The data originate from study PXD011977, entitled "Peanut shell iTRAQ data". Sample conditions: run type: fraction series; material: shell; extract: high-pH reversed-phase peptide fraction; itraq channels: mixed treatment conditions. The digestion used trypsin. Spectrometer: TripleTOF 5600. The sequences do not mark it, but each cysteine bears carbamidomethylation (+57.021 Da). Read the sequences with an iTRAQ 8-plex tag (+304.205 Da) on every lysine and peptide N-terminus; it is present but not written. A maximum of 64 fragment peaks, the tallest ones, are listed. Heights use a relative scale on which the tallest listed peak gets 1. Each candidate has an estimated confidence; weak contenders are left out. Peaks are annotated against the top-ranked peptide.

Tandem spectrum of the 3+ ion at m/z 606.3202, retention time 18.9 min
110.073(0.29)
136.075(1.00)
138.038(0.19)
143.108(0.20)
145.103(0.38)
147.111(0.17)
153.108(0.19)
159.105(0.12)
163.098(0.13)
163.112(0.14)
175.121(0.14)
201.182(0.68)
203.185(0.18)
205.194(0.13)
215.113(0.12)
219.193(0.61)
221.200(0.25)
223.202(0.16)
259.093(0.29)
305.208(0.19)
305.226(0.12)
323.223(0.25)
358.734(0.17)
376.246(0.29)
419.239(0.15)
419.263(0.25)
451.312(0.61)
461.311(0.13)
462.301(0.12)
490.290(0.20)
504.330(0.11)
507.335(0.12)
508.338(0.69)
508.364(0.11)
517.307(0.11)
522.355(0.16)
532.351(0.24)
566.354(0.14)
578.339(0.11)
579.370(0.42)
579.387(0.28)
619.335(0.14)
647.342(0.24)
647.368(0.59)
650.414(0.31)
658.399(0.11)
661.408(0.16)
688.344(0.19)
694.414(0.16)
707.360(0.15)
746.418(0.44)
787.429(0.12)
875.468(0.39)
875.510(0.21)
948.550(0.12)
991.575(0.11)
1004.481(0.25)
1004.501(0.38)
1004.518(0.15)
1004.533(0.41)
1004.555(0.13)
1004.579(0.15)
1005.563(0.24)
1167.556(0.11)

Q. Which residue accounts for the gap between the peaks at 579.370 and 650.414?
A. The step is 71.044; alanine (A) has residue mass 71.037 and matches it.

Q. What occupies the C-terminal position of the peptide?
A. K, lysine.

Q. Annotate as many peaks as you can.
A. 451.312 [y1+]; 508.338 [y2+]; 579.370 [y3+]; 650.414 [y4+]; 419.263 [b1+]; 647.368 [b3+]; 875.468 [b5+]; 1004.518 [b6+]; 136.075 [Imm-Y]

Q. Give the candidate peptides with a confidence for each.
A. NLDVEEYAAGK, 99%

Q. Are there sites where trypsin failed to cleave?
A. Missed cleavages: none.

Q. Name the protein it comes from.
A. Transcription elongation factor spt6 (Ahy_B06g083641, A0A444YQ51), residues 1067 to 1077 (other genes whose proteins hold it: 1).